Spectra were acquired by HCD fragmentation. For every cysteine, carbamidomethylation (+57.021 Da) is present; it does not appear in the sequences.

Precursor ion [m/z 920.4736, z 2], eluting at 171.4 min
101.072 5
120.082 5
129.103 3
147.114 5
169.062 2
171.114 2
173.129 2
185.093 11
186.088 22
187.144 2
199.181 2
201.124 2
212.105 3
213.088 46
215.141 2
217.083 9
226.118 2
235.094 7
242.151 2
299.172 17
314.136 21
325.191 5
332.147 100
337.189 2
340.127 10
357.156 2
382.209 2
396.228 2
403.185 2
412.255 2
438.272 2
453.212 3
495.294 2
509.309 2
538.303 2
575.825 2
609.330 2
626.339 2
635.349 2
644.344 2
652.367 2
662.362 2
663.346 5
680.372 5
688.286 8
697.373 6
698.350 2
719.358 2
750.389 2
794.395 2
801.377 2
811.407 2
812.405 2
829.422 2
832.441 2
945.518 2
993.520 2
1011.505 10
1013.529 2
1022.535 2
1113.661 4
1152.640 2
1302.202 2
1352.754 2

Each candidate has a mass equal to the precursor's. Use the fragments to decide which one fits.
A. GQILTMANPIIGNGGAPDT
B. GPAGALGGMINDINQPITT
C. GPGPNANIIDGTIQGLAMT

A

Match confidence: 99%
Peak assignments:
101.072 imm Q
169.062 b2-17
171.114 internal IG
185.093 internal PD-28
186.088 b2
187.144 internal LT-28
212.105 internal NP
213.088 internal PD
215.141 internal LT
217.083 y2-18
226.118 internal GAP
235.094 y2
242.151 internal QI
299.172 b3
314.136 y3-18
332.147 y3
396.228 internal ANPI
403.185 y4
412.255 b4
438.272 internal NPII
495.294 b5-18
626.339 b6-18
644.344 b6
688.286 y8
697.373 b7-18
698.350 b7-17
801.377 y9
811.407 b8-18
812.405 b8-17
829.422 b8
1011.505 y11
1022.535 b10-17
1152.640 b11